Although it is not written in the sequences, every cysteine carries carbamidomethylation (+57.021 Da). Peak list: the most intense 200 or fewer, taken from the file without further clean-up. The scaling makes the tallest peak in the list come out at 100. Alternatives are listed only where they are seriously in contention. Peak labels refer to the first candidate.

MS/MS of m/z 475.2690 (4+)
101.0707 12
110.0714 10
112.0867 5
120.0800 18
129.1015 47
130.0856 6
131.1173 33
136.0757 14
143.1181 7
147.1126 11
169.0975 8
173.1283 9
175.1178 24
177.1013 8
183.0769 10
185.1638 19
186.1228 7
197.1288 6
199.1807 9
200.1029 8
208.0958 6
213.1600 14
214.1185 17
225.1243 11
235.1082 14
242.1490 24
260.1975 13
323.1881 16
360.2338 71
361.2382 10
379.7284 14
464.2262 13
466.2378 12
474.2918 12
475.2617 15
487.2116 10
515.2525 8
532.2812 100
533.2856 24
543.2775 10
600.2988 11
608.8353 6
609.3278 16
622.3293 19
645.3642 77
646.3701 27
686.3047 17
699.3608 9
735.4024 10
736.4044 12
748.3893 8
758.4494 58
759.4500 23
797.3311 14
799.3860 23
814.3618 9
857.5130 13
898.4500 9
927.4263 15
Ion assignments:
| m/z | ion |
|---|---|
| 175.1178 | y1 +R |
| 360.2338 | y3 +KG |
| 532.2812 | y5 +GD |
| 645.3642 | y6 +I |
| 323.1881 | y6++ |
| 758.4494 | y7 +L |
| 379.7284 | y7++ |
| 857.5130 | y8 +V |
| 242.1490 | b2 +LQ |
| 464.2262 | b9++ |
| 515.2525 | y5-NH3 |
| 225.1243 | b2-NH3 |
| 609.3278 | b6-NH3 |
| 185.1638 | internal IV-CO |
| 186.1228 | internal GK |
| 200.1029 | internal QA |
| 213.1600 | internal IV |
| 101.0707 | imm(Q) |
| 112.0867 | imm(R-NH3) |
| 361.2382 | y3 M+1 |
| 533.2856 | y5 M+1 |
| 646.3701 | y6 M+1 |
| 759.4500 | y7 M+1 |
Sequence: LQAQGKDADIVLIGDKGR picked at isotope +1
Conf.: fairly confident
Bond coverage: 8 of 17
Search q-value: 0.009
Residues whose order the peaks leave open: L1-Q2, A3-D9, G14-D15, K16-G17

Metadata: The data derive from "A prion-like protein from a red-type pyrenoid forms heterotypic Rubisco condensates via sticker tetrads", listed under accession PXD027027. The analysed material came from Phaeodactylum tricornutum CCAP 1055/1. Sample details: strain: CCAP 1055/1; material: cells, soluble lysate fraction; extract: anti-Rubisco co-immunoprecipitation; treatment: DSP crosslinking. Peptides were produced with trypsin as the protease. The instrument in this experiment was Q Exactive; ions were fragmented by HCD.